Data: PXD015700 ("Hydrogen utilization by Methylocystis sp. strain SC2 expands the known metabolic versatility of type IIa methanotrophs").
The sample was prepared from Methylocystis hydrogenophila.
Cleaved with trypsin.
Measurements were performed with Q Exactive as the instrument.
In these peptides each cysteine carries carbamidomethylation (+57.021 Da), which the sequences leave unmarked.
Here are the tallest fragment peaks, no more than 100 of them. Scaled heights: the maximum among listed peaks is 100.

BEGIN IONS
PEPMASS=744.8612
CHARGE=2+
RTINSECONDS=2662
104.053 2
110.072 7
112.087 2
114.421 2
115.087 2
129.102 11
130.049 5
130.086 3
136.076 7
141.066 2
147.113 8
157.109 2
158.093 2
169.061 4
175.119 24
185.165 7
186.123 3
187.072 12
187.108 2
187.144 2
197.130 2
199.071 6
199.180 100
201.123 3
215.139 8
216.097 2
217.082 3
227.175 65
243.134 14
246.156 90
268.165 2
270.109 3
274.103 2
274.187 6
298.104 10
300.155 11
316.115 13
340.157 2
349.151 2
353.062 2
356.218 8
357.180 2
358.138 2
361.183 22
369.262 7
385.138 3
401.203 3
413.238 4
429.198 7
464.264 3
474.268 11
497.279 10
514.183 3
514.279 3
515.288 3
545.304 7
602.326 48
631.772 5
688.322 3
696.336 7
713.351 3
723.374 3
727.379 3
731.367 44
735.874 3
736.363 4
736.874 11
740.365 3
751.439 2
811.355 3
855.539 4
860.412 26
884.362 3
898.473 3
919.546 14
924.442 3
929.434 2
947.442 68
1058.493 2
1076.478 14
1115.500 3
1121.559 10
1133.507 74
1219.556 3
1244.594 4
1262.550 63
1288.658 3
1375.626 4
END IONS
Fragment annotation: 175.119 = y1 +R | 246.156 = y2 +A | 361.183 = y3 +D | 474.268 = y4 +I | 545.304 = y5 +A | 602.326 = y6 +G | 731.367 = y7 +E | 860.412 = y8 +E | 947.442 = y9 +S | 1076.478 = y10 +E | 1133.507 = y11 +G | 1262.550 = y12 +E | 631.772 = y12^2 | 1375.626 = y13 +L | 688.322 = y13^2 | 227.175 = b2 +LL | 356.218 = b3 +E | 413.238 = b4 +G | 157.109 = y1-18 | 158.093 = y1-17 | 713.351 = y7-18 | 357.180 = y7-18^2 | 929.434 = y9-18 | 1115.500 = y11-18 | 199.180 = a2 | 169.061 = int. EG-18 | 187.072 = int. EG | 199.071 = int. ES-18 | 215.139 = int. LE-28 | 217.082 = int. ES | 243.134 = int. LE | 274.103 = int. GES | 298.104 = int. EGE-18 | 300.155 = int. LEG | 316.115 = int. EGE | 429.198 = int. LEGE | 112.087 = Imm-R-17
Top hit: LLEGESEEGAIDAR [0.99]
Formula: C61H101N17O26
Share of listed intensity explained: 79%
Observed mass: 1487.708 Da
Order not fixed by the main ion series: none